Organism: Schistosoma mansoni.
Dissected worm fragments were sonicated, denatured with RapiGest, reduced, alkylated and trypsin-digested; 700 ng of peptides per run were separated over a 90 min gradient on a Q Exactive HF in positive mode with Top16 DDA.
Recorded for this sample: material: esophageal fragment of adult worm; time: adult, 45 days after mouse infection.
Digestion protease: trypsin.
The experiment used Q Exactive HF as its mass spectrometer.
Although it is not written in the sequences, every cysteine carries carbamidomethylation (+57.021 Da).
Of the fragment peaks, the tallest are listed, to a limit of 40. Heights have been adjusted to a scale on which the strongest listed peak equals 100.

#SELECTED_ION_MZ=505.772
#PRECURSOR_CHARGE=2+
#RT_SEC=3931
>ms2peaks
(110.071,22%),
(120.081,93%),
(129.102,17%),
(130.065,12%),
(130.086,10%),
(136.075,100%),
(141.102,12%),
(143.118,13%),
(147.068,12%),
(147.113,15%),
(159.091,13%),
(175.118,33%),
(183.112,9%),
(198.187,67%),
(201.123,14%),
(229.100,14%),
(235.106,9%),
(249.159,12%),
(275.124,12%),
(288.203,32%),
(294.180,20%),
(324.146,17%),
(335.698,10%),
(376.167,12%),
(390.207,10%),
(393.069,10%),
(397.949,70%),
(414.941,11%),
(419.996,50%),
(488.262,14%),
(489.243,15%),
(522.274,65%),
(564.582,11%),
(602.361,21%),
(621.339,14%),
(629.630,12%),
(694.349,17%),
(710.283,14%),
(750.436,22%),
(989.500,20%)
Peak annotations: {"120.081": "imm. F", "522.274": "y4", "294.180": "y2", "129.102": "y1-H2O", "147.113": "y1", "621.339": "y5", "376.167": "internal-PMF", "130.086": "y1-NH3", "390.207": "b3"}
Ranked matches:
- EFIVPMFK 95%
Theoretical neutral mass: 1009.5307 Da
Precursor neutral mass: 1009.529 Da